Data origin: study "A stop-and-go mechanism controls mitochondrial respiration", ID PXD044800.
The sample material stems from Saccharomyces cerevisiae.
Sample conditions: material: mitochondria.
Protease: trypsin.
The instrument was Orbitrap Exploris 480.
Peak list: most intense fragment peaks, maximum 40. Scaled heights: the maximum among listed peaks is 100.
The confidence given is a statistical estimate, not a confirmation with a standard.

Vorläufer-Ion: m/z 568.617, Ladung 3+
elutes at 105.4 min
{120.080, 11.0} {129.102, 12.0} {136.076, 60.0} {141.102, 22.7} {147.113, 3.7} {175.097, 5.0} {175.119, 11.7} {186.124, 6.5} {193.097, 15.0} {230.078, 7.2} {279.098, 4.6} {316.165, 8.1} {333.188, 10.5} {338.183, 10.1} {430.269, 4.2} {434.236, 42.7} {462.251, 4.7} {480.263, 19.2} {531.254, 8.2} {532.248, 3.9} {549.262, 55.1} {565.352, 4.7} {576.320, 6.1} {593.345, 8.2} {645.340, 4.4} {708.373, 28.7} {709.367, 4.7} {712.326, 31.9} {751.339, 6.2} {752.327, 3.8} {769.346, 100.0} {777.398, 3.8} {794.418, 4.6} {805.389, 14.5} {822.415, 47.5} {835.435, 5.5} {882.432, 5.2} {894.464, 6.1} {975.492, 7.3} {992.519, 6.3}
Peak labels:
  175.119 y1 +R
  434.236 y4 +TAS
  549.262 y5 +D
  712.326 y6 +Y
  769.346 y7 +G
  882.432 y8 +L
  333.188 b2 +K(cam)F
  480.263 b3 +F
  593.345 b4 +I
  708.373 b5 +D
  822.415 b6 +N
  992.519 b8 +LG
  531.254 y5-H2O
  751.339 y7-H2O
  752.327 y7-NH3
  316.165 b2-NH3
  462.251 b3-H2O
  576.320 b4-NH3
  805.389 b6-NH3
  975.492 b8-NH3
  565.352 a4
  794.418 a6
  230.078 int(DN)
  279.098 int(YD)
  120.080 F immonium
  136.076 Y immonium
Candidates:
  K(cam)FFIDNLGYDTASR (more likely than not)
  (cam)-KFFIDNLGYDTASR (less likely)
From protein: Mitochondrial phosphate carrier protein (MIR1, P23641)
Protein positions: 99-112
Neutral mass: 1702.829 Da